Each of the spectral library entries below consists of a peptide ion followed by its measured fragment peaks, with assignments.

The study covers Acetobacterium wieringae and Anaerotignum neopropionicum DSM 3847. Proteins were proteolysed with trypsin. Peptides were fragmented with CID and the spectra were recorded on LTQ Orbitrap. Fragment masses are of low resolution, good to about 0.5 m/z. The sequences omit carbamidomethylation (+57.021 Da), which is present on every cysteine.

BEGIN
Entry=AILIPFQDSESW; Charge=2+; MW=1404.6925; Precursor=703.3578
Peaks
253.0|1, 292.3|1
298.1|4 (b(3)), 383.0|3
411.2|18 (b(4)), 412.0|1 (b(4) 13C)
443.2|1, 452.8|1
471.2|1, 475.2|1
554.2|2, 572.3|2
575.5|2, 603.4|1
604.3|1, 621.4|3
622.7|1, 623.3|2
627.3|58 (a(6)), 628.4|2
629.5|2, 647.9|2
651.5|2, 655.2|2
656.7|2, 659.8|2
667.4|1, 671.7|1
681.3|1, 684.2|1
685.3|6, 686.2|3
688.8|2, 691.4|1
694.5|3, 732.3|1
742.3|1, 748.6|1
751.3|2 (y(6)), 777.9|2
783.4|3 (b(7)), 788.6|1
795.8|1, 824.8|1
842.0|2, 842.9|2
891.8|1, 901.0|1
901.8|1, 939.6|5
940.5|12, 941.9|2
977.3|2 (y(8)-H2O), 988.9|1
995.3|100 (y(8)), 996.4|6 (y(8) 13C)
1108.4|3 (y(9)), 1114.2|3
1183.1|1, 1201.3|4
1206.2|1
END
Estimated confidence: very high

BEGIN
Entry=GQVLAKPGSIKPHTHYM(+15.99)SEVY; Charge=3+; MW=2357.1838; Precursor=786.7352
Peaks
285.3|2, 500.3|1
509.2|1, 597.1|1
613.8|2, 621.6|3
626.0|1, 631.9|2
640.6|2, 644.6|2
650.6|2, 657.4|2
664.9|4, 665.6|1
668.9|2, 672.5|2
682.8|2, 684.1|4
687.2|6, 687.9|11
693.6|54 (b(19)(3+)), 694.8|2
695.9|5, 696.6|2
698.9|2, 705.4|11
706.0|2, 711.1|3
711.7|2, 714.5|1
715.2|3, 717.3|26
720.4|4, 721.1|11
725.4|6, 726.7|100 (b(20)(3+))
727.8|2, 728.7|3
732.8|3, 737.3|1
754.5|2, 759.9|2
762.6|1, 765.8|26
768.2|1, 769.2|2
775.1|3, 776.7|7
791.3|3, 839.6|1
841.0|1, 849.6|2
855.2|3, 857.9|3
858.7|2, 863.9|1
881.7|11 (y(15)(2+)), 889.0|5
890.5|8, 898.0|4
899.8|1, 931.7|6 (b(17)(2+))
932.9|2, 934.0|2
936.3|2, 937.7|3
938.5|2, 944.6|2
945.9|7, 947.2|20
951.3|2, 955.6|2
966.1|2, 975.2|2
980.9|6 (y(17)(2+)), 981.7|6
996.5|3, 997.2|8
999.1|1, 1006.0|2
1007.4|4, 1008.3|1
1016.3|1, 1022.5|2
1028.8|3, 1031.0|2
1037.4|8 (y(18)(2+)), 1038.2|13
1039.8|26 (b(19)(2+)), 1040.7|3
1057.1|2, 1078.9|2
1079.9|3, 1087.2|12 (y(19)(2+))
1088.2|3, 1089.0|2
1089.7|7, 1098.3|1
1279.4|5 (y(10)), 1280.7|1
END
Estimated confidence: very high

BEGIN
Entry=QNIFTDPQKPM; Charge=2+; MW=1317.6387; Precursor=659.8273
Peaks
226.1|3 (b(2)-NH3), 243.1|3 (b(2))
247.1|32 (y(2)), 311.2|1
338.3|3 (b(3)-H2O), 339.2|4 (b(3)-NH3)
354.3|13, 356.3|4 (b(3))
357.2|1, 364.2|2
375.2|6 (y(3)), 469.2|1
485.7|3, 486.4|2
503.0|2, 519.5|1
528.3|1, 549.0|1
568.1|1, 569.2|4
570.3|2, 576.4|1
585.4|2, 586.3|1
587.4|6 (b(5)-NH3), 596.1|1
600.4|38 (y(5)), 604.5|1
627.6|1, 633.6|1
638.4|1, 641.6|3
642.5|7, 646.1|2
646.9|3, 647.9|3
650.9|100 (parent-H2O(2+)), 652.1|2
683.9|4, 685.0|1
701.3|10 (b(6)-H2O), 702.3|5
715.4|11 (y(6)), 717.6|1
719.4|15 (b(6)), 740.7|4
781.2|1, 790.2|2
816.3|10 (y(7) or b(7)), 888.6|1
926.4|3 (b(8)-H2O), 927.3|5
934.6|1, 944.5|7 (b(8))
963.4|18 (y(8)), 1037.3|2
1038.4|1, 1054.5|9 (b(9)-H2O)
1055.4|7 (b(9)-H2O 13C), 1072.4|44 (b(9))
1073.6|1 (b(9) 13C), 1076.6|6 (y(9))
END
Estimated confidence: very high

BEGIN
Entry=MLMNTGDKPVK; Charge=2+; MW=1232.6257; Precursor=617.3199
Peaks
216.7|8, 217.3|28 (a(2))
245.1|26 (b(2)), 246.2|7
301.1|3, 307.2|3
315.1|7, 325.1|5
343.4|33 (y(3)), 344.4|5
358.1|3 (b(3)-H2O), 376.3|10 (b(3))
388.3|4, 421.3|5
429.8|7, 435.4|3
453.5|25 (y(4)-H2O), 454.5|3 (y(4)-H2O 13C)
471.4|100 (y(4)), 472.5|17 (y(4) 13C)
477.9|7, 486.7|31
490.1|7, 495.5|87 (y(9)(2+))
498.5|4, 502.3|4
503.6|4, 515.4|5
516.6|6, 519.2|9
526.8|4, 534.8|4
541.1|7, 542.7|5
545.4|3, 551.0|5
551.8|25 (y(10)(2+)), 552.4|22
565.2|4, 570.5|5
573.2|5 (b(5)-H2O), 574.3|7 (b(5)-NH3)
580.7|6, 586.5|4 (y(5))
587.2|8, 590.3|3
591.3|15 (b(5)), 595.5|10
598.5|8, 599.3|15
600.1|25, 605.3|3
607.7|21, 608.6|87 (parent-H2O(2+))
609.4|7, 630.8|4
643.4|37 (y(6)), 644.4|7 (y(6) 13C)
647.4|3, 694.4|6
726.3|5, 728.3|5
743.8|6, 744.6|37 (y(7))
745.3|22, 746.3|37 (b(7)-NH3)
747.4|10 (b(7)-NH3 13C), 762.8|6
763.4|41 (b(7)), 764.5|12 (b(7) 13C)
810.7|5, 818.1|4
819.1|8, 824.8|3
840.7|7, 841.6|16
842.7|5, 843.5|5
858.4|63 (y(8)), 859.4|22 (y(8) 13C)
873.6|3, 874.6|3
891.3|7, 917.4|5
918.3|5, 961.2|4
971.5|12 (b(9)-NH3 or y(9)-H2O), 972.4|25 (y(9)-NH3)
973.7|9, 989.5|75 (y(9))
990.6|27 (y(9) 13C), 1031.5|6
1048.6|4, 1069.9|3
1087.1|20, 1087.8|10
1088.5|12, 1102.5|7
1103.4|3, 1105.3|4
END
Estimated confidence: very high